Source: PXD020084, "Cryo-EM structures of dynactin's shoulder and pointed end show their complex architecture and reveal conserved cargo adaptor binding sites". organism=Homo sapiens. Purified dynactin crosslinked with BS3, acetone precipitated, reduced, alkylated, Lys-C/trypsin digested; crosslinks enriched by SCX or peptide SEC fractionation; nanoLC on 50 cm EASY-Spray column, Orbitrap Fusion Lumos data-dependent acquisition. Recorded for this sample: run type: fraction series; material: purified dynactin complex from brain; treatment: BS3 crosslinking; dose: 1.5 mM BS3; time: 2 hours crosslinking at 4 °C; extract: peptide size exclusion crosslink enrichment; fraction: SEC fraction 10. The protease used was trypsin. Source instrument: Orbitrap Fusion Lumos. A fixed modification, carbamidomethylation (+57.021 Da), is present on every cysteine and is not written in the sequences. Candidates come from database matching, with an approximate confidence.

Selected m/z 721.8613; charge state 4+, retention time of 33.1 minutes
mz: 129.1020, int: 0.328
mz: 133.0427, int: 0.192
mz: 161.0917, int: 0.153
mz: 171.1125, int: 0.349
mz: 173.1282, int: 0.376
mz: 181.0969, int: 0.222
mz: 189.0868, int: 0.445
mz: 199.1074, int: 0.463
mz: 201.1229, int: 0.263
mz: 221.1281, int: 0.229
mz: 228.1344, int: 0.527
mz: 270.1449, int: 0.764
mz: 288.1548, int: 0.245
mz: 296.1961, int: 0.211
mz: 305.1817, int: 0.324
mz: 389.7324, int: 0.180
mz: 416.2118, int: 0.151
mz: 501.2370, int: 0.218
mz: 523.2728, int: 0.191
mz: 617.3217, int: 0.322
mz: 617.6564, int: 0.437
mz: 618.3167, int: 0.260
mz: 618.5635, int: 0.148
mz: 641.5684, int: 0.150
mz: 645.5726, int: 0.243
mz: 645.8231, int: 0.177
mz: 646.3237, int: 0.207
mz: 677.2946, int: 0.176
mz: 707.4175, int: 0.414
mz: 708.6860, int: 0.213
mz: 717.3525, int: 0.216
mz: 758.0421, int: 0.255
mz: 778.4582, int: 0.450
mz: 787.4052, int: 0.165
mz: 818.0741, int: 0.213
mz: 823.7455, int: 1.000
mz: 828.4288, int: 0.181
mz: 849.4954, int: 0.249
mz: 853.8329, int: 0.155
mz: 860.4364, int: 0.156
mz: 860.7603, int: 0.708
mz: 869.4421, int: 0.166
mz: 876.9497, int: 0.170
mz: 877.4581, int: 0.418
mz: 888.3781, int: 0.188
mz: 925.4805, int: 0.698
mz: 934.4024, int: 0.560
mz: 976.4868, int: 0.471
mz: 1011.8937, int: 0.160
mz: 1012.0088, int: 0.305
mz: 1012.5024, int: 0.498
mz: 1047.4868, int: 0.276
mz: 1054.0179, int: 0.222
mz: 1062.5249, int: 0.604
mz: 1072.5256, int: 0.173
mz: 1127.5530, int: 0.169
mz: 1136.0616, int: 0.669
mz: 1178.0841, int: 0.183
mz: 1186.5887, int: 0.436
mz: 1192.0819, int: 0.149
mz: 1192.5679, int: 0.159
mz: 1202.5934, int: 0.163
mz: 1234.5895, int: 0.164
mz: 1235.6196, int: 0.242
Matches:
  TSVQPTFTASQYRALSVLGCGHTSSTK (prob. 0.99)
Modifications: only the fixed ones | Monoisotopic mass: 2883.4185 Da | Error: -0.8 ppm | Intensity explained: 44% | Bonds covered: 13 of 26 | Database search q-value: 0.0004 | From protein: E3 ubiquitin-protein ligase UBR4 (UBR4, Q5T4S7) | Organism: Homo sapiens
Labelled peaks:
823.7455	y23+++
270.1449	b3-H2O
1136.0616	y21++
1062.5249	y20++
934.4024	y9
1012.5024	y19++ M+1
976.4868	y18++
189.0868	b2
1186.5887	y22++
129.1020	y1-H2O
1012.0088	y19++
1047.4868	y10
288.1548	b3
1054.0179	y20-NH3++
717.3525	y7
708.6860	y20+++
133.0427	imm. C(cam)
523.2728	y5
1178.0841	y22-NH3++
1127.5530	y21-NH3++
787.4052	y15++
860.4364	y16-NH3++
161.0917	a2
416.2118	b4